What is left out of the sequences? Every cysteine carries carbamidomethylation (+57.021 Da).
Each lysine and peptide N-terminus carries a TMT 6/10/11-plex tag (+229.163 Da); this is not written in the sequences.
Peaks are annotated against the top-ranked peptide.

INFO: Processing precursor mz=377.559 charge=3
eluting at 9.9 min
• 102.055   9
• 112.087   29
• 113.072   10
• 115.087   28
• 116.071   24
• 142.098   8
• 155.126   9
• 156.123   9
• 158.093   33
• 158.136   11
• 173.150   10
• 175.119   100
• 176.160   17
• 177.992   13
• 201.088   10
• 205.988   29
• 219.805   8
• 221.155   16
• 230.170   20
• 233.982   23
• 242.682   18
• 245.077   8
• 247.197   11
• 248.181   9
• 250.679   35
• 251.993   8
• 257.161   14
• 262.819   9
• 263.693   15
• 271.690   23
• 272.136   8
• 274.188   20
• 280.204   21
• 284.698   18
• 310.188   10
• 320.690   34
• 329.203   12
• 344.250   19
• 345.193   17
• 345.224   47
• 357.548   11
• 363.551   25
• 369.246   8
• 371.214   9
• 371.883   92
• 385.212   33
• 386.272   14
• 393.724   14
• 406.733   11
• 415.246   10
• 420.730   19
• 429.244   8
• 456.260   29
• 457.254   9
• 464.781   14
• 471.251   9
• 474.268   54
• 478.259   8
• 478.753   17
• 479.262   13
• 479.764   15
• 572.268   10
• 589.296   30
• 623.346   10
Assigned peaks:
ion	m/z
Imm-E	102.055
Imm-R-NH3	112.087
y1-NH3	158.093
y1	175.119
internal EA	201.088
tag ion	230.170
internal DE	245.077
y2-NH3	257.161
b2^2	271.690
internal RD	272.136
y2	274.188
b3-NH3^2	320.690
b3^2	329.203
y3	345.224
prec-NH3^3	371.883
b4-NH3^2	385.212
b1	386.272
b4^2	393.724
b5-NH3^2	420.730
b5^2	429.244
y4-H2O	456.260
y4	474.268
y5-NH3	572.268
y5	589.296
Rank 1: RRDEAVR (99%)
PTMs: only the fixed ones | Share of listed intensity explained: 54% | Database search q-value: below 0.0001 | From protein: Ubiquinol-cytochrome-c reductase complex assembly factor 3 (Uqcc3, Q8K2T4) | Residues: 49-55 | Observed mass: 1129.655 Da

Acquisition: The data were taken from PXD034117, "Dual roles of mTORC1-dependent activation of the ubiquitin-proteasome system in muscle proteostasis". Biological source: Mus musculus. Recorded for this sample: material: skeletal muscle. The protease used was trypsin. Which instrument? Q Exactive HF.